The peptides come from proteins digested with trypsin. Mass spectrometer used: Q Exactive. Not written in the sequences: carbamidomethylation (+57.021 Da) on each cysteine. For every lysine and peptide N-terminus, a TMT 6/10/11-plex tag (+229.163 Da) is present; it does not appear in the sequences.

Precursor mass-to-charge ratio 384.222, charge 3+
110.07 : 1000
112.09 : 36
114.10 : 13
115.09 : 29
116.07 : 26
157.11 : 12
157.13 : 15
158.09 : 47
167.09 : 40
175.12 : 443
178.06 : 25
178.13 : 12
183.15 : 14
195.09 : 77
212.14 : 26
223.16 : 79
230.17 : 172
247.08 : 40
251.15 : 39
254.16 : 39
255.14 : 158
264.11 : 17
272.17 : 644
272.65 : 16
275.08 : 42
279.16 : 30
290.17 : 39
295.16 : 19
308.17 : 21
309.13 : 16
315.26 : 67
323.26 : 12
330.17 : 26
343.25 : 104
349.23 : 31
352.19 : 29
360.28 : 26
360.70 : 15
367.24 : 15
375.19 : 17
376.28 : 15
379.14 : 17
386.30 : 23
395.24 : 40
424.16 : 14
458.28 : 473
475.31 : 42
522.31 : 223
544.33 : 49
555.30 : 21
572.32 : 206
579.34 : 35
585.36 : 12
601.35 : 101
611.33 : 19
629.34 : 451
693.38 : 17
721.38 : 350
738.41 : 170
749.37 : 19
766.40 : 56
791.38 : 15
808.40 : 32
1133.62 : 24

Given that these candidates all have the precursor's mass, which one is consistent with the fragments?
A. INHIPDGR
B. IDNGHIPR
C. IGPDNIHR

B fits best. Compare the matched b and y ions: 4 for A, 12 for B and 3 for C.

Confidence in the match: secure, 99%
Peak labels:
  110.07 H immonium
  112.09 R-17 immonium
  157.11 y1-18
  158.09 y1-17
  167.09 internal-GH-28
  175.12 y1
  195.09 internal-GH
  223.16 internal-HI-28
  230.17 whole tag
  251.15 internal-HI
  254.16 y2-18
  255.14 y2-17
  272.17 y2
  290.17 y5(2+)
  308.17 internal-GHI
  309.13 internal-NGH
  315.26 a1
  343.25 b1
  367.24 y3-18
  375.19 b5-17(2+)
  424.16 internal-DNGH
  458.28 b2
  522.31 y4
  544.33 a3
  555.30 b3-17
  572.32 b3
  579.34 y5
  601.35 a4
  611.33 b4-18
  629.34 b4
  693.38 y6
  738.41 a5
  749.37 b5-17
  766.40 b5
  791.38 y7-17
  808.40 y7